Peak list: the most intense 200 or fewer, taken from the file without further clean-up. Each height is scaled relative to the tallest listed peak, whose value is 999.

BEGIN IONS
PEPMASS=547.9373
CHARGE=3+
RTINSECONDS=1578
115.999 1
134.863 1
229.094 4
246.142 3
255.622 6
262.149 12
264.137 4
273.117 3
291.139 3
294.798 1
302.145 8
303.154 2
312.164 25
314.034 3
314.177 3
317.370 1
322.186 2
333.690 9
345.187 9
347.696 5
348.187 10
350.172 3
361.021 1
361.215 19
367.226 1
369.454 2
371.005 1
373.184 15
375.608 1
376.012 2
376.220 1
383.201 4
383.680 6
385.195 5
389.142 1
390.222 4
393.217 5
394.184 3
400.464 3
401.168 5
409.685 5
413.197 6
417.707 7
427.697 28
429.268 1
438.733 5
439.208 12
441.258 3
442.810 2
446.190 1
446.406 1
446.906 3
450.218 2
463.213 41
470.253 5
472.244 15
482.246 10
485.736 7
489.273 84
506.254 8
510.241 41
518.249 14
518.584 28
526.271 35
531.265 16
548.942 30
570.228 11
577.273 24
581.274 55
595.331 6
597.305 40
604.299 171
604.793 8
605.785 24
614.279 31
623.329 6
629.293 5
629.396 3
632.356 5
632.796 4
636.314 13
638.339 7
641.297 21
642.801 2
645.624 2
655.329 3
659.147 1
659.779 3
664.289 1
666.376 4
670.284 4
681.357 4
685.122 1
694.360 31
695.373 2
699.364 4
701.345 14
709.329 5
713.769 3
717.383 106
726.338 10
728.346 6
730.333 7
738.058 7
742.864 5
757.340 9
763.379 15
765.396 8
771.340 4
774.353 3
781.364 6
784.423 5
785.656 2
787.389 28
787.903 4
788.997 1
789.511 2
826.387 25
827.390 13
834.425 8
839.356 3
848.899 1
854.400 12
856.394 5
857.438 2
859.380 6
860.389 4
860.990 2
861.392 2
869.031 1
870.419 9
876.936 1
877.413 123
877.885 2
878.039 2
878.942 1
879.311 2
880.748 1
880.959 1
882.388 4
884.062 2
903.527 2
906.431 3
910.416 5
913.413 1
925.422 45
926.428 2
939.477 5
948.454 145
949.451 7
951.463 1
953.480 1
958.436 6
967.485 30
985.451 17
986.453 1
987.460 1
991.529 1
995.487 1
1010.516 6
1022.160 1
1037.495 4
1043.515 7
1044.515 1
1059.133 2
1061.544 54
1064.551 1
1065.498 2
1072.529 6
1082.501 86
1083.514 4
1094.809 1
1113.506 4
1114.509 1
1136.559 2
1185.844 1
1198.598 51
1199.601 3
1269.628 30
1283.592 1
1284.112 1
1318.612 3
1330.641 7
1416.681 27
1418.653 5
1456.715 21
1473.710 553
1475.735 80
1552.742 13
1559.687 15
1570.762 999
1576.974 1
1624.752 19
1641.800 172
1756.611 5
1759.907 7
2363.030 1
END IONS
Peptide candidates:
* APGFAHLAC(cam)IDQVSR (0.99)
Mods: carbamidomethylation on C9
Elemental formula: C71H112N22O21S
Share of listed intensity explained: 73%
Precursor neutral mass: 1640.790 Da
Residues whose order the peaks leave open: S14-R15
Marked peaks: [(262.149, "y2+"), (291.139, "b6++"), (302.145, "internal PGF"), (322.186, "internal AHL"), (345.187, "a4+"), (361.215, "y3+"), (373.184, "b4+"), (383.201, "b8++"), (389.142, "internal C(cam)ID"), (439.208, "y7++"), (463.213, "b9++"), (472.244, "y4-NH3+"), (489.273, "y4+"), (510.241, "internal PGFAH"), (531.265, "y9++"), (577.273, "b11++"), (581.274, "b6+"), (604.299, "y5+"), (632.796, "b12-NH3++"), (641.297, "b12++"), (694.360, "b7+"), (699.364, "y6-H2O+"), (717.383, "y6+"), (728.346, "y13-H2O++"), (765.396, "b8+"), (877.413, "y7+"), (925.422, "b9+"), (926.428, "b9+ iso1"), (948.454, "y8+"), (949.451, "y8+ iso1"), (1043.515, "y9-H2O+"), (1044.515, "y9-H2O+ iso1"), (1061.544, "y9+"), (1198.598, "y10+"), (1199.601, "y10+ iso1"), (1269.628, "y11+"), (1416.681, "y12+"), (1473.710, "y13+"), (1552.742, "y14-H2O+"), (1570.762, "y14+"), (1641.800, "parent+")]

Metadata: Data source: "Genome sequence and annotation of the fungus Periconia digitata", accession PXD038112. Derived from Periconia digitata. Recorded for this sample: strain: Y3 (CNCM I-4278); material: mycelium. The digestion used trypsin. These spectra were measured on timsTOF Pro.